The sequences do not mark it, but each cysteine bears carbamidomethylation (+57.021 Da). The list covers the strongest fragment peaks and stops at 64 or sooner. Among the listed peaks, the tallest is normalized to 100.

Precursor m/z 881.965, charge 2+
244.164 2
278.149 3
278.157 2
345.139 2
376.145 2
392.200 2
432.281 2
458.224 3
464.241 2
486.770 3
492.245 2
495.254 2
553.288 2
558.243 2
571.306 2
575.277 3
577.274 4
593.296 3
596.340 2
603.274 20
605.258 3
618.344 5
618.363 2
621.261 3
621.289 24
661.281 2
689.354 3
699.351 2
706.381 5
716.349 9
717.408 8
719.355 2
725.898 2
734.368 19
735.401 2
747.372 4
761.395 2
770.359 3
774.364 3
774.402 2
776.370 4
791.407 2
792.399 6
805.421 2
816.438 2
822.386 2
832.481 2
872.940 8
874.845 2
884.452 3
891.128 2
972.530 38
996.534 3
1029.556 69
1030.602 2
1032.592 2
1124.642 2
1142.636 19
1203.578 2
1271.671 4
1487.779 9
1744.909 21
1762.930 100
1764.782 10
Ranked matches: {"YLNTEIGPGTVGETAIK": 0.90}
Modifications: none
Elemental formula: C78H127N19O27
Share of listed intensity explained: 48%
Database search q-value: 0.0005
Source protein: LanC-like protein 2 (Lancl2, Q9JJK2)
Location: 209-225
Taxon: Mus musculus
Neutral mass: 1761.915 Da
Termini: one end was not made by the enzyme
Residues the ladder does not order: Y1-T4, P8-T10, G12-E13, T14-K17
Ions assigned: internal NTE (345.139), y4 (432.281), internal LNTE (458.224), y10++ (486.770), b4 (492.245), a5 (593.296), b5-H2O (603.274), y6 (618.344), b5 (621.289), b6-H2O (716.349), y7 (717.408), b6 (734.368), b7-NH3 (774.364), y10 (972.530), y11 (1029.556), y12-H2O (1124.642), y12 (1142.636), y13 (1271.671)

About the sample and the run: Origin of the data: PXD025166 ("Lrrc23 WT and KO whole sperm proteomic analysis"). organism=Mus musculus. Proteolysis was carried out with trypsin. Acquired on timsTOF Pro.